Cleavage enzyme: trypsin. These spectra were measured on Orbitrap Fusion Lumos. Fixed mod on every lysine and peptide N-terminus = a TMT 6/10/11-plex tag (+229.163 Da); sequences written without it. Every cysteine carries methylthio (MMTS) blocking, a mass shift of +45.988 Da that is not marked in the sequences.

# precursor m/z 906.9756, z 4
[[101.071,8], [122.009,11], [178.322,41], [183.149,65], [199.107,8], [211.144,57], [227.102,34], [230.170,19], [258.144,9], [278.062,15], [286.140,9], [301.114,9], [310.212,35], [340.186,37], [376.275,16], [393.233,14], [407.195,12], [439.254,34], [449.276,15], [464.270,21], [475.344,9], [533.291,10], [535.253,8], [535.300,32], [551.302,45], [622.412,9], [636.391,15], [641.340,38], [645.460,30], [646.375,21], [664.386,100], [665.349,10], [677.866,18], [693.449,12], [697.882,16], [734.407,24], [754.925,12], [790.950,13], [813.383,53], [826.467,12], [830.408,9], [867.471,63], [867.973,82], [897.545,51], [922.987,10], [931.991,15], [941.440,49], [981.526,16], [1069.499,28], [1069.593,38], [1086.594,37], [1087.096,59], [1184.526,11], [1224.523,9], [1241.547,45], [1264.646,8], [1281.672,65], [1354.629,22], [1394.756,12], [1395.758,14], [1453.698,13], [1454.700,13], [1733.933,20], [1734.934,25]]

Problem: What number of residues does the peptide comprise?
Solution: Residues: 28.

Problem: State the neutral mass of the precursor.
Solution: 3623.873 Da, calculated as (m/z − 1.00728) × 4.

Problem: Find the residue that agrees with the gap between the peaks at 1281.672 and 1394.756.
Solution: Observed difference: 113.084. Matching residue: leucine or isoleucine (L/I). Residue mass: 113.084.

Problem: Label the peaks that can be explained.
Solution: y3 645.460 | y5 897.545 | y5^2+ 449.276 | y7 1069.593 | y7^2+ 535.300 | y9 1281.672 | y9^2+ 641.340 | y10 1394.756 | y10^2+ 697.882 | y13 1733.933 | y13^2+ 867.471 | y14^2+ 931.991 | y15^2+ 981.526 | y17^2+ 1086.594 | b1 393.233 | b2 464.270 | b3 551.302 | b4 664.386 | b5 813.383 | b6 941.440 | b7 1069.499 | b8 1184.526 | b9 1241.547 | b10 1354.629 | b11 1453.698 | y9-17 1264.646 | y14-18^2+ 922.987 | b3-18 533.291 | b4-18 646.375 | b9-17 1224.523 | a4 636.391 | internal PI-28 183.149 | internal EP-28 199.107 | internal PI 211.144 | internal EP 227.102 | internal CQ 278.062 | internal N(deam)GI 286.140 | internal QN(deam)G 301.114 | internal IVP 310.212 | internal PEI 340.186 | internal PIVE 439.254 | internal PIVEPE 665.349 | immonium Q 101.071 | cleaved tag 230.170 | y13^2+ isotope 867.973 | y17^2+ isotope 1087.096 | y10 isotope 1395.758 | b11 isotope 1454.700 | y13 isotope 1734.934

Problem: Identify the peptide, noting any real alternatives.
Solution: YASICQQN(deam)GIVPIVEPEILPDGDHDLKR
Confidence in the match: firm, 98%

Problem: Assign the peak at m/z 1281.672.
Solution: The ion y9 gives the peak at m/z 1281.672; it corresponds to the last 9 residues (PDGDHDLKR), charge 1+.